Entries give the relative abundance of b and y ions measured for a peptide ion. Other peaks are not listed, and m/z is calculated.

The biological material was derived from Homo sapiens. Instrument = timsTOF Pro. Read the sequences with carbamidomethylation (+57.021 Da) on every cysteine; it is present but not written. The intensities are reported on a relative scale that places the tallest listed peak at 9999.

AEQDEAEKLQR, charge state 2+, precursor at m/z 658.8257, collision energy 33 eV
```
201.087[5605] <b2>
303.178[7382] <y2>
329.146[5048] <b3>
416.262[6635] <y3>
544.357[4953] <y4>
644.252[9999] <b6>
673.399[4765] <y5>
744.436[5327] <y6>
873.479[5703] <y7>
901.390[2149] <b8>
988.506[2524] <y8>
1014.474[934] <b9>
1116.564[6821] <y9>
```

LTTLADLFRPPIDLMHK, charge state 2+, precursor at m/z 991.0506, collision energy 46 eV
```
284.172[9999] <y2>
316.187[3435] <b3>
415.212[4350] <y3>
429.271[1755] <b4>
528.296[1755] <y4>
615.335[3281] <b6>
643.323[2137] <y5>
728.419[2213] <b7>
950.513[763] <y8>
1031.588[4350] <b9>
1106.614[2290] <y9>
1697.929[763] <b15>
```

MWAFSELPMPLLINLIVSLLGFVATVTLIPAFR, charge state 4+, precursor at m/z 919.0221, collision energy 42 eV
```
318.127[9613] <b2>
389.164[2949] <b3>
490.277[2949] <y4>
603.361[9999] <y5>
696.406[3462] <y13^2>
716.445[1282] <y6>
817.493[8847] <y7>
865.391[7309] <b7>
916.561[7821] <y8>
962.444[6284] <b8>
1017.609[1282] <y9>
1072.646[4101] <y20^2>
1303.621[1794] <b11>
```

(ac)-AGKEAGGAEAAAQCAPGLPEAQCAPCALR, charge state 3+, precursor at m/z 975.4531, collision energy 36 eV
```
588.268[2380] <y10^2>
636.795[476] <y11^2>
684.331[1904] <b8>
813.374[1190] <b9>
975.450[9047] <y8>
975.455[9999] <b21^2>
1203.544[3095] <b25^2>
1213.554[2047] <y24^2>
1313.594[3523] <y26^2>
```

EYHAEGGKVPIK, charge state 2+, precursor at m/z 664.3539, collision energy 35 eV
```
357.250[6000] <y3>
430.172[9999] <b3>
456.318[5624] <y4>
501.209[5312] <b4>
630.252[4751] <b5>
641.434[1250] <y6>
687.273[6562] <b6>
698.456[6313] <y7>
744.295[1687] <b7>
827.499[1500] <y8>
872.390[4438] <b8>
898.536[4563] <y9>
971.458[1813] <b9>
1035.595[1500] <y10>
```

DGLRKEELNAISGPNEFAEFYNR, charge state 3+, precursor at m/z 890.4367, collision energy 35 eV
```
452.225[3215] <y3>
599.294[982] <y4>
620.338[4375] <b11^2>
643.794[9999] <y10^2>
663.854[3659] <b12^2>
672.304[7055] <y11^2>
692.365[4821] <b13^2>
699.378[6249] <b6>
728.336[3571] <y5>
799.373[2678] <y6>
862.434[2946] <b16^2>
935.968[5087] <b17^2>
946.442[3215] <y7>
1036.008[3481] <b19^2>
1075.484[893] <y8>
1189.527[2768] <y9>
1249.127[3928] <y21^2>
1286.580[1964] <y10>
1326.701[893] <b12>
```

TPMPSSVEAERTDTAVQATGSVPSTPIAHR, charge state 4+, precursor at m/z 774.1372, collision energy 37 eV
```
330.148[3713] <b3>
347.703[8378] <y6^2>
383.215[5810] <y3>
427.201[2380] <b4>
439.746[3523] <y8^2>
496.299[3237] <y4>
593.352[2571] <y5>
694.399[1333] <y6>
700.333[4475] <b7>
701.319[4475] <b13^2>
751.843[3142] <b14^2>
781.432[6474] <y7>
787.362[8188] <b15^2>
836.896[1047] <b16^2>
878.484[9999] <y8>
900.413[2095] <b9>
900.925[9140] <b17^2>
936.444[2666] <b18^2>
986.968[3618] <b19^2>
1064.585[2475] <y10>
1121.606[1238] <y11>
```

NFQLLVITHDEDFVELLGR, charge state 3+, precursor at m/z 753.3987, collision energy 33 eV
```
232.140[8334] <y2>
390.177[6362] <b3>
503.261[9545] <b4>
587.351[8485] <y5>
616.345[1970] <b5>
665.325[3484] <y11^2>
686.420[7577] <y6>
715.849[9999] <y12^2>
821.925[1515] <y14^2>
828.498[4697] <b7>
833.488[8183] <y7>
878.467[5151] <y15^2>
935.009[6513] <y16^2>
948.515[6513] <y8>
999.039[7270] <y17^2>
1077.557[3484] <y9>
```

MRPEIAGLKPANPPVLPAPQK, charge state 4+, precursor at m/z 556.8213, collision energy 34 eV
```
275.171[2290] <y2>
288.149[3183] <b2>
349.686[1974] <b6^2>
372.224[8158] <y3>
378.197[1341] <b7^2>
425.263[789] <y8^2>
434.739[1448] <b8^2>
443.261[3105] <y4>
473.790[1999] <y9^2>
514.244[2053] <b4>
540.314[9999] <y5>
547.313[1448] <b10^2>
582.832[1921] <b11^2>
627.328[2158] <b5>
639.853[2658] <b12^2>
653.398[2447] <y6>
688.379[2946] <b13^2>
698.365[316] <b6>
736.906[2236] <b14^2>
752.466[579] <y7>
755.387[1578] <b7>
763.956[1553] <y15^2>
786.440[789] <b15^2>
849.519[1395] <y8>
868.471[1894] <b8>
946.572[1763] <y9>
996.566[1158] <b9>
```

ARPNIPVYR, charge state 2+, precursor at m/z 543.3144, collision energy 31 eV
```
338.182[6596] <y2>
439.241[6381] <b4>
534.303[9999] <y4>
552.325[9784] <b5>
647.388[7660] <y5>
748.446[9149] <b7>
761.430[2340] <y6>
858.483[8725] <y7>
911.510[9784] <b8>
```

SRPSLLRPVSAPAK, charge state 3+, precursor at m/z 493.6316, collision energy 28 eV
```
244.140[3093] <b2>
315.203[6249] <y3>
405.751[4013] <b7^2>
428.225[2171] <b4>
503.811[3947] <b9^2>
526.335[3552] <y10^2>
541.309[2961] <b5>
547.327[3552] <b10^2>
569.851[3354] <y11^2>
572.340[1448] <y6>
582.846[9999] <b11^2>
618.377[5527] <y12^2>
631.372[658] <b12^2>
654.393[3618] <b6>
666.891[4472] <b13^2>
669.393[1776] <y7>
```

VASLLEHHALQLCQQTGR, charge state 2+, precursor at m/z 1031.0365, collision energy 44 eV
```
461.247[5000] <y4>
484.313[4472] <b5>
589.305[7631] <y5>
613.356[9999] <b6>
749.336[3156] <y6>
750.414[6972] <b7>
887.473[8290] <b8>
1103.563[5263] <y9>
1174.600[3027] <y10>
```